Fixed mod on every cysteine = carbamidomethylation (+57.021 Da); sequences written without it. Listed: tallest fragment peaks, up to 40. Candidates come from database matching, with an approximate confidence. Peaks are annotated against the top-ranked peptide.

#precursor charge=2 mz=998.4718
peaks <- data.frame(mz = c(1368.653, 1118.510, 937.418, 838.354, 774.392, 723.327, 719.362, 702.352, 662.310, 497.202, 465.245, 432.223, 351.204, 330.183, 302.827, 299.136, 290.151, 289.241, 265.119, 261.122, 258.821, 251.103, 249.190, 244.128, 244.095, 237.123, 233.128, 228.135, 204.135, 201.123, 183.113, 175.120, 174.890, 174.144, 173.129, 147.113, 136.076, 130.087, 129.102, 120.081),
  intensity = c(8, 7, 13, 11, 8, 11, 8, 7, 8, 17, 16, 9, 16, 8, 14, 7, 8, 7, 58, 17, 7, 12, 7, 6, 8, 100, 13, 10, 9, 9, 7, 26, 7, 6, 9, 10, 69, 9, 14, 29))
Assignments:
120.08: immonium F
129.10: y1-18
130.09: y1-17
136.08: immonium Y
147.11: y1
173.13: internal SI-28
183.11: internal SI-18
201.12: internal SI
204.14: y2
228.14: internal IGG
237.12: a2
244.10: internal EN
251.10: internal YS
265.12: b2
351.20: y3
465.25: y4
497.20: b4-18
723.33: y6
838.35: y7
937.42: y8
1368.65: y13
Sequences that fit:
- TYYSIGGGFIVDEENFGK (99%)
PTMs: none
Molecular formula: C92H130N20O30
Bond coverage: 9 of 17
Measured neutral mass: 1994.929 Da

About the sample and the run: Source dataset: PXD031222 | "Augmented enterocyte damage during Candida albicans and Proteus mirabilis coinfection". Species listed for the study: Candida albicans and Proteus mirabilis HI4320. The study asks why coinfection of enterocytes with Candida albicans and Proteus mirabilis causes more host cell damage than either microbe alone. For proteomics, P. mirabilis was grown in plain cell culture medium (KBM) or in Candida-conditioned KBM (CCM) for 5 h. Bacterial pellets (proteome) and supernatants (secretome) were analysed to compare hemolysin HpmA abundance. Sample conditions: strain: HI4320; medium: KBM cell culture medium; treatment: none (unconditioned medium); time: 5 h. Digested with trypsin. Instrument of acquisition: Q Exactive HF.